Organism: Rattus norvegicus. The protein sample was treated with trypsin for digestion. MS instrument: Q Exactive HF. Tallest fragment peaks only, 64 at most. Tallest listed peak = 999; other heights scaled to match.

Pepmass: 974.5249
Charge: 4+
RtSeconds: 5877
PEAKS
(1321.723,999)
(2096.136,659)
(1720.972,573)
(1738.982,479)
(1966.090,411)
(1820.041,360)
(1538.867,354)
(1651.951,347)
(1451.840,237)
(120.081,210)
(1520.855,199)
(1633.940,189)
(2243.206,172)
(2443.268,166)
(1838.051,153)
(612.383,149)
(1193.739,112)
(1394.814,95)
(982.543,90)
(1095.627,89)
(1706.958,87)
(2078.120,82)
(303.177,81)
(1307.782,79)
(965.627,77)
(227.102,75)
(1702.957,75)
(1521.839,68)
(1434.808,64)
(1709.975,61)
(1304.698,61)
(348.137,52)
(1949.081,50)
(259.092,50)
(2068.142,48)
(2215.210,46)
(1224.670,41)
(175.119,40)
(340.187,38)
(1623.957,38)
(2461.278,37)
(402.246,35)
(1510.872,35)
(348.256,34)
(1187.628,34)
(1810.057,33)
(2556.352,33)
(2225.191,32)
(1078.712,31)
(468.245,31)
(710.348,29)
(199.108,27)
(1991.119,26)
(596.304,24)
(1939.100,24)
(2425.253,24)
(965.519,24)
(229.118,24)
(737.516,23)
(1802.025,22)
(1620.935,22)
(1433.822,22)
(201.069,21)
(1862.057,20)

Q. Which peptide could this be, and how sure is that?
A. (tmtpro)-K(tmtpro)LDLDNSGSLSVEEFMSLPELQQNPLVQR
Certainty: confident, 99%

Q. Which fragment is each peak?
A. 175.119 [y1+ +R]; 303.177 [y2+ +Q]; 402.246 [y3+ +V]; 612.383 [y5+ +PL]; 982.543 [y8+ +QQN]; 1095.627 [y9+ +L]; 1224.670 [y10+ +E]; 1321.723 [y11+ +P]; 1434.808 [y12+ +L]; 1521.839 [y13+ +S]; 737.516 [b1+ +(tmtpro)-K(tmtpro)]; 965.627 [b3+ +LD]; 1078.712 [b4+ +L]; 1193.739 [b5+ +D]; 1307.782 [b6+ +N]; 1394.814 [b7+ +S]; 1451.840 [b8+ +G]; 1538.867 [b9+ +S]; 1651.951 [b10+ +L]; 1738.982 [b11+ +S]; 1838.051 [b12+ +V]; 2096.136 [b14+ +EE]; 2243.206 [b15+ +F]; 1187.628 [b16++ +M]; 2461.278 [b17+ +S]; 965.519 [y8-NH3+]; 1304.698 [y11-NH3+]; 1433.822 [b8-H2O+]; 1520.855 [b9-H2O+]; 1633.940 [b10-H2O+]; 1720.972 [b11-H2O+]; 1820.041 [b12-H2O+]; 1949.081 [b13-H2O+]; 2078.120 [b14-H2O+]; 2225.191 [b15-H2O+]; 2443.268 [b17-H2O+]; 2556.352 [b18-H2O+]; 1510.872 [a9+]; 1623.957 [a10+]; 1810.057 [a12+]; 2068.142 [a14+]; 2215.210 [a15+]; 199.108 [internal-PE-CO]; 227.102 [internal-PE]; 229.118 [internal-LD]; 259.092 [internal-EE]; 340.187 [internal-LPE]; 468.245 [internal-PELQ]; 596.304 [internal-PELQQ]; 710.348 [internal-PELQQN]; 120.081 [imm(F)]

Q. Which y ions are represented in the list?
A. y1, y2, y3, y5, y8, y9, y10, y11, y12 and y13.